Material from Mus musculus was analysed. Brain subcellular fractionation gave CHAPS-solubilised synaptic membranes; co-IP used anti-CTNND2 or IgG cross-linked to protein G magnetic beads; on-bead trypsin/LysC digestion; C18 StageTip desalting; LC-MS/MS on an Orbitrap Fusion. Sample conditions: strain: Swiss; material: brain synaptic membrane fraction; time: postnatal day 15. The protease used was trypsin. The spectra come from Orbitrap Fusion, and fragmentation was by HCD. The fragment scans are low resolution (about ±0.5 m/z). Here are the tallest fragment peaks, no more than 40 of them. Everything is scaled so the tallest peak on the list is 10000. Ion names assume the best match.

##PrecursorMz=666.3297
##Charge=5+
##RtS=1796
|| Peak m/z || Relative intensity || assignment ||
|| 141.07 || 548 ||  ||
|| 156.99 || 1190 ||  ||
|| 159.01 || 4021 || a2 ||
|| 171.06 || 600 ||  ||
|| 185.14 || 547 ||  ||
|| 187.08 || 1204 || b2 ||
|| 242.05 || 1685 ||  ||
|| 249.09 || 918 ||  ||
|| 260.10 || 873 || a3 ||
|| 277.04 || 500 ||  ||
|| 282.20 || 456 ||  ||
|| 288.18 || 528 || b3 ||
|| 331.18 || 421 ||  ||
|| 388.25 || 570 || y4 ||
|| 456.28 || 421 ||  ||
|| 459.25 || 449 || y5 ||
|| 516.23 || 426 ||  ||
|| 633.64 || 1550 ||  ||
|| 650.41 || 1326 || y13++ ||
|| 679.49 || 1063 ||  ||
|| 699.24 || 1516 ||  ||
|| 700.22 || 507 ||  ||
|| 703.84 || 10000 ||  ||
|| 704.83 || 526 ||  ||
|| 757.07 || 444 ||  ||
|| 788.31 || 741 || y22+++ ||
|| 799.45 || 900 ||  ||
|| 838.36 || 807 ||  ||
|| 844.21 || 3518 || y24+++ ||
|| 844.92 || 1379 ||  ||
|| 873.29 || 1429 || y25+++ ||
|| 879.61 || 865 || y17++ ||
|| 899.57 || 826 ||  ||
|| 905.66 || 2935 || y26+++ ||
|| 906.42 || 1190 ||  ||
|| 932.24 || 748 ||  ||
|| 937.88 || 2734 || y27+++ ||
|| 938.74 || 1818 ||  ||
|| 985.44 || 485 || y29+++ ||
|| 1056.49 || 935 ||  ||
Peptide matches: {"SVTSAAPPSPATTHQHSLEEPSNGIRESAPSGK": 0.90}
Modifications: none | Elemental formula: C139H223N43O52 | Matched intensity: 40% | Backbone bonds with an ion: 12 of 32 | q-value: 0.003